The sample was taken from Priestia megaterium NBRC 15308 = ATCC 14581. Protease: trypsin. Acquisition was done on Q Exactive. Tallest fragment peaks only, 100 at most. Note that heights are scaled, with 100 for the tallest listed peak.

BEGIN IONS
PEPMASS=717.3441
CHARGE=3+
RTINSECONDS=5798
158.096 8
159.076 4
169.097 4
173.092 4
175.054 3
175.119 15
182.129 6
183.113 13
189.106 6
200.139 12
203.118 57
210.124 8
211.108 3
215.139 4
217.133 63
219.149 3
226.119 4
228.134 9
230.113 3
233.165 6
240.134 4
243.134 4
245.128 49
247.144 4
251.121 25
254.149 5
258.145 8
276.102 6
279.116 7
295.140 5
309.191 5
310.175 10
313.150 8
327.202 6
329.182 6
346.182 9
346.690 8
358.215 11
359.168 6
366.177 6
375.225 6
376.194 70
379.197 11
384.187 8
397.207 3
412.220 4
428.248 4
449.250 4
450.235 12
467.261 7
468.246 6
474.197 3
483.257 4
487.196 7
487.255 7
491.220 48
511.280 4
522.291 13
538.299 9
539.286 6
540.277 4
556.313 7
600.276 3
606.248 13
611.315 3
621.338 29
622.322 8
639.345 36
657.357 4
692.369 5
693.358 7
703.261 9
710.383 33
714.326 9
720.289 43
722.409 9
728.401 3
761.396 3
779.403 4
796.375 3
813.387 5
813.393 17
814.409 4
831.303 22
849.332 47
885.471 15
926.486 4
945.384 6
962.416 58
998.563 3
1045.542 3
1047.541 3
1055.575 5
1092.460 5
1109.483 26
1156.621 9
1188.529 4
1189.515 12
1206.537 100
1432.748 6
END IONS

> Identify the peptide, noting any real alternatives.
QVVSAATACIPFLENDDSNR
P(correct): 99%
Not ruled out: n/a

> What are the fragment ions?
internal-SA at 159.076, internal-AT at 173.092, internal-AC at 175.054, y1 at 175.119, a2 at 200.139, b2-H2O at 210.124, b2-NH3 at 211.108, internal-LE-CO at 215.139, internal-PF-CO at 217.133, b2 at 228.134, internal-SAA at 230.113, internal-VSA-H2O at 240.134, internal-LE at 243.134, internal-PF at 245.128, internal-VSA at 258.145, internal-TAC at 276.102, b3-H2O at 309.191, b3-NH3 at 310.175, b3 at 327.202, internal-VSAA at 329.182, internal-IPF at 358.215, y3-NH3 at 359.168, y3 at 376.194, b4-NH3 at 397.207, b5-H2O at 467.261, b5-NH3 at 468.246, y4-NH3 at 474.197, internal-PFLE at 487.255, y4 at 491.220, b6-H2O at 538.299, b6-NH3 at 539.286, b6 at 556.313, y5 at 606.248, b7-H2O at 639.345, b7 at 657.357, y6-NH3 at 703.261, b8-H2O at 710.383, y6 at 720.289, b9-H2O at 813.393, y7 at 849.332, y8-NH3 at 945.384, y8 at 962.416, y9-NH3 at 1092.460, y9 at 1109.483, y10-H2O at 1188.529, y10-NH3 at 1189.515, y10 at 1206.537
Probable co-eluting peptide: FMTGLYTVFVEK, 2+, precursor 717.87. Ions: b2 at 279.116, y3 at 375.225, y4 at 522.291, y6 at 722.409, y7 at 885.471, y9 at 1055.575, y10 at 1156.621